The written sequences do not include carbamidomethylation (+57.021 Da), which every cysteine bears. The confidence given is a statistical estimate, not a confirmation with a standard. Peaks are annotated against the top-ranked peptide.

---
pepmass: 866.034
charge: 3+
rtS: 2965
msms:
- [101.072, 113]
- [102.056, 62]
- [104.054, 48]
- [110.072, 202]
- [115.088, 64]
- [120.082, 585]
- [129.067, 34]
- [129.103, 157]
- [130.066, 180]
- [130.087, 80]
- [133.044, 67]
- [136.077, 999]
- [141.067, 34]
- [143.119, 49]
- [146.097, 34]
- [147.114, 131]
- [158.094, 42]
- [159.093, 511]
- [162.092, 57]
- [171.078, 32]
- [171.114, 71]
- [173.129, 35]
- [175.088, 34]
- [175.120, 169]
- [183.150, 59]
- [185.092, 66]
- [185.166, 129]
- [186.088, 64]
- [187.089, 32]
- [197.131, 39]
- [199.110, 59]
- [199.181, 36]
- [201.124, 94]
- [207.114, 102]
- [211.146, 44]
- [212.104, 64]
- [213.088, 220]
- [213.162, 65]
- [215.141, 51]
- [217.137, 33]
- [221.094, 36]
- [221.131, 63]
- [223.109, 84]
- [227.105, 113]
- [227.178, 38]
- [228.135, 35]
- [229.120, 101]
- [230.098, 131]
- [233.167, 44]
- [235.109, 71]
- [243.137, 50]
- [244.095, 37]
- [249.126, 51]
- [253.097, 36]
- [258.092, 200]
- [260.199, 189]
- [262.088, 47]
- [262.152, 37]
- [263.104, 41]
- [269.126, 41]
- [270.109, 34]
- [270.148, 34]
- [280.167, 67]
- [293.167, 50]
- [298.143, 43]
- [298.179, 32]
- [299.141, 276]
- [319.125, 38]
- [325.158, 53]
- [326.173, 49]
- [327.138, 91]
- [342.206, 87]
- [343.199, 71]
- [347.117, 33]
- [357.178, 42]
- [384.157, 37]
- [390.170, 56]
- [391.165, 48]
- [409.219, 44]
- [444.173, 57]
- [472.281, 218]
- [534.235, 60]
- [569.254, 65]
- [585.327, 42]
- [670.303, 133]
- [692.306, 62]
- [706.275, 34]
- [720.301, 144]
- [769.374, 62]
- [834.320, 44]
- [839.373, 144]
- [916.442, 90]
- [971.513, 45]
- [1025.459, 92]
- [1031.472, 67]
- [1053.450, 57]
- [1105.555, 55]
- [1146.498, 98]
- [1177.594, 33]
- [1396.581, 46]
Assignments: 175.120 y1 +R, 262.152 y2 +S, 409.219 y3 +F, 569.254 y4 +C, 670.303 y5 +T, 769.374 y6 +V, 916.442 y7 +F, 1031.472 y8 +D, 1146.498 y9 +D, 534.235 b4, 720.301 b6 +GE, 1053.450 b8 +FW, 158.094 y1-NH3, 327.138 y5-NH3++, 692.306 a6, 1025.459 a8, 102.056 imm(E), 104.054 imm(M), 120.082 imm(F), 133.044 imm(C(cam)), 136.077 imm(Y), 159.093 imm(W)
Interpretation: FRDDGEFWM(+15.99)SYDDFVTCFSR - 0.99
Modified residues: oxidation on M9
Formula: C116H154N28O37S2
Matched intensity: 39%
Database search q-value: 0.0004
Stretches of unproven order: F1-D4, G5-E6, F7-W8, M9-Y11

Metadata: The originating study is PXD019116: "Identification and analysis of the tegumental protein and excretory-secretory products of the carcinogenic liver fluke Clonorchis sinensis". The study's record names Rattus norvegicus and Clonorchis sinensis. The sample: time: adult stage. The proteins were cleaved with trypsin. Measurements were performed with LTQ Orbitrap Elite as the instrument.